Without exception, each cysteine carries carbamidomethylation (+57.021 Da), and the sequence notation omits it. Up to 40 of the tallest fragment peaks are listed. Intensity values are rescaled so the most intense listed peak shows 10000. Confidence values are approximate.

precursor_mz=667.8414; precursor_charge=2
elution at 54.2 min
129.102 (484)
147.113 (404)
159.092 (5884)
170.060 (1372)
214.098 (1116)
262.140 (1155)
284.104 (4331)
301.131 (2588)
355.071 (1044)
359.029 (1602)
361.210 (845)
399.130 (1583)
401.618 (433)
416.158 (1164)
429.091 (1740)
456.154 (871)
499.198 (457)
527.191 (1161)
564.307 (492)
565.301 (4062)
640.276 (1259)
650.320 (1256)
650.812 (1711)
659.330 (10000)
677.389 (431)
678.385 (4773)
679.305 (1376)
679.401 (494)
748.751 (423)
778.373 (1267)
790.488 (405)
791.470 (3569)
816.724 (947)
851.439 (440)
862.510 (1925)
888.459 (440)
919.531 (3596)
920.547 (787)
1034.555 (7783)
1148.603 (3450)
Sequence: WNDGAILGFVN[Deamidated]K [very strong]
Theoretical neutral mass: 1333.6667 Da | Error: +1.2 ppm | Share of listed intensity explained: 77% | Bonds covered: 10 of 11 | Measured neutral mass: 1333.668 Da
Ions assigned: 147.113 y1 | 262.140 y2 | 361.210 y3 | 565.301 y5 | 678.385 y6 | 791.470 y7 | 862.510 y8 | 919.531 y9 | 1034.555 y10 | 1148.603 y11 | 301.131 b2 | 416.158 b3 | 129.102 y1-18 | 284.104 b2-17 | 399.130 b3-17 | 456.154 b4-17 | 527.191 b5-17 | 640.276 b6-17 | 659.330 precursor-17^2 | 159.092 immonium W

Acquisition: The sample derives from Homo sapiens. Fragmentation | HCD.